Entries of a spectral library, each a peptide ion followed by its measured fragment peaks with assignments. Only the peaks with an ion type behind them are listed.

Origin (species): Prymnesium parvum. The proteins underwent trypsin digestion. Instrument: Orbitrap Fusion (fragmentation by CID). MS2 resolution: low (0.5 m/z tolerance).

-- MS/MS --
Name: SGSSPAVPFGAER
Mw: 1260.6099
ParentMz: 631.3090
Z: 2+
214.11,2 <b3-18>
301.16,7 <b4-18>
304.15,4 <y2>
319.18,4 <b4>
472.24,19 <y9^2+>
487.18,2 <b6>
515.80,7 <y10^2+>
550.28,12 <y11-18^2+>
558.32,5 <a7>
568.27,23 <b7-18>
586.29,44 <b7>
587.31,2 <b7 isotope>
622.28,23 <p-18^2+>
676.39,100 <y6>
775.35,6 <y7>
846.43,3 <y8>
943.58,31 <y9>
958.37,3 <b11>
1030.54,2 <y10>
Confidence in the match: very strong